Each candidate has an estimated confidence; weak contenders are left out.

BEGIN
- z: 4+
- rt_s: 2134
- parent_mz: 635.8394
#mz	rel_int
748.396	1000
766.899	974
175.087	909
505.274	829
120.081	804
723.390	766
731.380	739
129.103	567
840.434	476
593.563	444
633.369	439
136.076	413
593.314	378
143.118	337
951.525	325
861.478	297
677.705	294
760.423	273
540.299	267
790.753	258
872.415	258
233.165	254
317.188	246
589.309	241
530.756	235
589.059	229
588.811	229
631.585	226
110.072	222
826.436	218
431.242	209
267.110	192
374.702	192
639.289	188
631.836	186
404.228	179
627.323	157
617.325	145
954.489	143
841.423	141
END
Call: GLW(+15.99)HEPLRLDLDAFIDKTQTR (about even, 45%) or GLWH(+15.99)EPLRLDLDAFIDKTQTR (about even, 40%)
The fragments leave the site open.
Taxon: Methanococcus maripaludis
Peaks accounted for under the best match: imm(H) = 110.072 | imm(F) = 120.081 | a2 = 143.118 | internal-HE = 267.110 | y5++ = 317.188 | y6++ = 374.702 | y3 = 404.228 | y7++ = 431.242 | y4 = 505.274 | y9++ = 540.299 | y10-H2O++ = 588.811 | y10-H2O++ iso1 = 589.309 | y19++++ = 593.314 | y19++++ iso1 = 593.563 | b10++ = 617.325 | prec-NH3++++ = 631.585 | prec-NH3++++ iso1 = 631.836 | y5 = 633.369 | b5 = 639.289 | y17+++ = 677.705 | y18+++ = 723.390 | b12++ = 731.380 | y6 = 748.396 | b13++ = 766.899 | y19+++ = 790.753 | b14++ = 840.434 | y7 = 861.478 | y16++ = 951.525 | b16++ = 954.489

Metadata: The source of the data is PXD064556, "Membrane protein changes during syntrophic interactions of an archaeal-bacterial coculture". Species in the dataset: Nitratidesulfovibrio vulgaris str. Hildenborough and Methanococcus maripaludis S2. Conditions of this sample: treatment: monoculture; material: whole cells; medium: CCMA medium, anaerobic, 37 °C; time: stationary phase. enzyme=trypsin. Instrument and fragmentation method: Orbitrap Exploris 480, HCD.